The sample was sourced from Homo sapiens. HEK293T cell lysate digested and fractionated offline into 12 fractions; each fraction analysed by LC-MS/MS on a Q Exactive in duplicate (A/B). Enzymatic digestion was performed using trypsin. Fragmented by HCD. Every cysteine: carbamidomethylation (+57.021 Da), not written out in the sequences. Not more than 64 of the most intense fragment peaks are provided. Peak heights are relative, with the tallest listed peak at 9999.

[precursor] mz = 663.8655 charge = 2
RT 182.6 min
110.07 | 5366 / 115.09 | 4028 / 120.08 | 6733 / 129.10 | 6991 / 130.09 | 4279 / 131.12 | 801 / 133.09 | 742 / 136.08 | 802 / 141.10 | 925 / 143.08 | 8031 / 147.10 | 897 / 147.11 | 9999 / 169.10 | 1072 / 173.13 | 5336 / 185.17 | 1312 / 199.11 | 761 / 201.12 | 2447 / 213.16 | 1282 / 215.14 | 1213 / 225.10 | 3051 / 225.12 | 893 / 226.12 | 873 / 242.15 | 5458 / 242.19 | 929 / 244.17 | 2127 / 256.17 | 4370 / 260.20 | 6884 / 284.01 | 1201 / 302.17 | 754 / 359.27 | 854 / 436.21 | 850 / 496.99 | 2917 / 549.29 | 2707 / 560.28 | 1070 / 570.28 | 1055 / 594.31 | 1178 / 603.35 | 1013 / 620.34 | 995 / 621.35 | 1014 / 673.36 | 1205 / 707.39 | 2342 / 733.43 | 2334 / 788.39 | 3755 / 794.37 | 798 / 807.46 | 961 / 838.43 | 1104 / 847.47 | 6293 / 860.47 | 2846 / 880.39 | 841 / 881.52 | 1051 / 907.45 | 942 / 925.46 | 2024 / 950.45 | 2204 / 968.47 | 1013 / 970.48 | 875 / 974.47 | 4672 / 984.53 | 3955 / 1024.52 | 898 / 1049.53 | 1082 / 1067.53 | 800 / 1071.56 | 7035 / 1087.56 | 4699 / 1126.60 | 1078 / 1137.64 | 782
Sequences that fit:
1) (carb)-VLSHNLCTVLK (almost certain, 99%)
PTMs: carbamylation on the N-terminus; Elemental formula: C57H99N17O17S; Theoretical neutral mass: 1325.7126 Da; Precursor mass error: +2.9 ppm; Matched intensity: 59%; From protein: Switch-associated protein 70 (SWAP70, Q9UH65); Species: Homo sapiens
Assignments: 110.07 = imm(H); 115.09 = a1; 129.10 = y1-H2O; 130.09 = y1-NH3; 143.08 = b1; 147.11 = y1; 173.13 = int. LS-CO; 185.17 = int. VL-CO; 201.12 = int. LS; 213.16 = int. VL; 225.10 = int. SH; 242.19 = y2-H2O; 256.17 = b2; 260.20 = y2; 359.27 = y3; 594.31 = b5; 620.34 = y5; 707.39 = b6; 733.43 = y6; 847.47 = y7; 950.45 = b8-H2O; 968.47 = b8; 984.53 = y8; 1049.53 = b9-H2O; 1067.53 = b9; 1071.56 = y9